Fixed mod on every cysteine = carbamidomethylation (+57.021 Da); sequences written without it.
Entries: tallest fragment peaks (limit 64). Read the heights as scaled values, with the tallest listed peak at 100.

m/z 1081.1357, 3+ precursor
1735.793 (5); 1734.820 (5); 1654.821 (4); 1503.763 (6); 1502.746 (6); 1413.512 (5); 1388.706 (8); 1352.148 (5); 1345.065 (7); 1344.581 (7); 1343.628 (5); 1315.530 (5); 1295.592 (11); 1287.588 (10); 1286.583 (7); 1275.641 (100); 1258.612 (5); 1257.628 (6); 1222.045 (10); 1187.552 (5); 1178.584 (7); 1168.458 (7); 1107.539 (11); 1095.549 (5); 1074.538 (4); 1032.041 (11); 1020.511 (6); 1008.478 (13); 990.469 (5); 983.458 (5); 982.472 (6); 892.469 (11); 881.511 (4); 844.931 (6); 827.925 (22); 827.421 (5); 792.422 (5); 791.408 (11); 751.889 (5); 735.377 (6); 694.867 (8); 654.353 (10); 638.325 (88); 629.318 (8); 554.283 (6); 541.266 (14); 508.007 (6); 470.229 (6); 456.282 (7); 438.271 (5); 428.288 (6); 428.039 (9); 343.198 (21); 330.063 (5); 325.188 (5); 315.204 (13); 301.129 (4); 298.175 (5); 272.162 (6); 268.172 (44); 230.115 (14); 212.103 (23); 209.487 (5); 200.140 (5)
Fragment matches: 268.17 y2, 470.23 y4, 541.27 y5, 654.35 y6, 791.41 y7, 892.47 y8, 1020.51 y9, 1107.54 y10, 554.28 y10++, 1178.58 y11, 1275.64 y12, 638.33 y12++, 1388.71 y13, 694.87 y13++, 1502.75 y14, 751.89 y14++, 844.93 y15++, 230.12 b3, 343.20 b4, 456.28 b5, 1257.63 y12-H2O, 1258.61 y12-NH3, 629.32 y12-H2O++, 1187.55 y21-H3PO4++, 1344.58 y23-H3PO4++, 212.10 b3-H2O, 325.19 b4-H2O, 438.27 b5-H2O, 315.20 a4, 428.29 a5, 272.16 int SAL, 301.13 int WN
Best match: ASALLFS[+79.9663]S[+79.9663]DEEDQWNIPASQTHLASDSR[+6.0201] (secure)
Modified residues: phosphorylation on S7, phosphorylation on S8 and a heavy SILAC label on R28
Mass error: +3.3 ppm
Bond coverage: 16 of 27
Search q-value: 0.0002
Order not fixed by the main ion series: A1-A3, F6-Q13, S25-D26, S27-R28

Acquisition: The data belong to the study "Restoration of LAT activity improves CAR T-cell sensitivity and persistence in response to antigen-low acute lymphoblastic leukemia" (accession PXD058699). The biological material was derived from Homo sapiens. Experimental condition: strain: Jurkat (CD22BBz CAR clone) co-incubated with NALM6; material: cells; time: 15 min co-incubation; extract: phosphopeptides (TiO2 and Fe-NTA enrichment); fraction: high pH fraction 11. The sample was digested using trypsin. The measurements used Q Exactive HF-X as the mass spectrometer and HCD for fragmentation.